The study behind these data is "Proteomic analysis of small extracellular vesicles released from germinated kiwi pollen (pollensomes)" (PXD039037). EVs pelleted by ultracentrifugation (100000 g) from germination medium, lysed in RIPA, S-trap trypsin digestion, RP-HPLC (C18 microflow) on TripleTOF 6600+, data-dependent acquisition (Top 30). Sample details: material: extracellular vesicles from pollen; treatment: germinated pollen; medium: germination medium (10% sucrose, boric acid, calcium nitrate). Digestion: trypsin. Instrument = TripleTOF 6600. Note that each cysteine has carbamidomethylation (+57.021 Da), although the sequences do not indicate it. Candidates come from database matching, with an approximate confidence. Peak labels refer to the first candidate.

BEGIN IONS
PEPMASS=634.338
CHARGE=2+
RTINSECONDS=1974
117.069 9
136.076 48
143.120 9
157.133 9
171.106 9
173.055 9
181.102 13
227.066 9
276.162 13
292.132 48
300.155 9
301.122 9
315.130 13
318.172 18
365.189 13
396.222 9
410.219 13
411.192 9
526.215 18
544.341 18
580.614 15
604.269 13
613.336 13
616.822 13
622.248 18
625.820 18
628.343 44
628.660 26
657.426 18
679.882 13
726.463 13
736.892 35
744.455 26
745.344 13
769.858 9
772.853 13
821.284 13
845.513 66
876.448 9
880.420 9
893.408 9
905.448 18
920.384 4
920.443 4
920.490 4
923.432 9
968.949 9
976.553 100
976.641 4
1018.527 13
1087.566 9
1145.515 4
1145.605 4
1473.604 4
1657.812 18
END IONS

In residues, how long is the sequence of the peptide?
The peptide has 11 residues.

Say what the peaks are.
136.076 = Imm-Y | 292.132 = b2+ | 318.172 = y3+ | 544.341 = y5+ | 625.820 = parent-NH3++ | 657.426 = y6+ | 726.463 = y7-H2O+ | 744.455 = y7+ | 845.513 = y8+ | 976.553 = y9+ | 1087.566 = y10-NH3+

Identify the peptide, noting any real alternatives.
1. YQMTSLILNGK (0.99)

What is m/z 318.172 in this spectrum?
At m/z 318.172: y3+, corresponding to the last 3 residues (NGK), charge 1+.

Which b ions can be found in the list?
b2.

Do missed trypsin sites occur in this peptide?
No missed cleavages.